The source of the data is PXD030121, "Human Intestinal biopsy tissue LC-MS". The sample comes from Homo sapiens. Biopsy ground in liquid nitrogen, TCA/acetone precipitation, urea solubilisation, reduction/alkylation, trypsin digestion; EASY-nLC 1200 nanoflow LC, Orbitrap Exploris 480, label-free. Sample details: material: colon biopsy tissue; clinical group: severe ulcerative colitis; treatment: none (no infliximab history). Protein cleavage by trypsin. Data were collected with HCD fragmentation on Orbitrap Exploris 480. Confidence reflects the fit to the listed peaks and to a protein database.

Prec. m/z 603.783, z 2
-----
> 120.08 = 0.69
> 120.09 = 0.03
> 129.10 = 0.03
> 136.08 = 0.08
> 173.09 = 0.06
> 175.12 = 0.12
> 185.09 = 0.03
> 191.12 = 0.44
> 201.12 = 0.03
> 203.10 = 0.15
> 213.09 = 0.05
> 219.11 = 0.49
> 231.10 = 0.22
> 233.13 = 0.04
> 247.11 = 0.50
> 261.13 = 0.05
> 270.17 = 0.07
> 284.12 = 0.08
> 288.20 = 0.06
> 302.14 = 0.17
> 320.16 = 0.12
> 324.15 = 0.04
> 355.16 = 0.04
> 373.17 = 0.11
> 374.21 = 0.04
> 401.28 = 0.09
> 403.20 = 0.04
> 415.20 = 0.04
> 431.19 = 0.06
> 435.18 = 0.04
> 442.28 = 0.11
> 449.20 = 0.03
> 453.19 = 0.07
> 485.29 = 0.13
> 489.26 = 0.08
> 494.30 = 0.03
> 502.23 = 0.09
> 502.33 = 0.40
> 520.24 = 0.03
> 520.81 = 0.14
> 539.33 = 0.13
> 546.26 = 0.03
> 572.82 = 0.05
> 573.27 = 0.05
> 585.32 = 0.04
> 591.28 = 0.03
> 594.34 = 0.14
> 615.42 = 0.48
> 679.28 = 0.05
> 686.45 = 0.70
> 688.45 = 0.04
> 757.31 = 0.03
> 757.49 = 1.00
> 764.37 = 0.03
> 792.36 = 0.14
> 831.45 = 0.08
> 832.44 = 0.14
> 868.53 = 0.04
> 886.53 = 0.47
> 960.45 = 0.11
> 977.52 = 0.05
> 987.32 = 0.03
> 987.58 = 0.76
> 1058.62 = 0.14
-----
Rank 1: HWEPEIPAPM [tentative, 60%]; or none of these [tentative, 40%]
Annotated peaks: 247.11 (y2) | 324.15 (b2) | 415.20 (y4) | 435.18 (b3-H2O) | 453.19 (b3) | 679.28 (b5) | 764.37 (a6) | 792.36 (b6) | 960.45 (b8)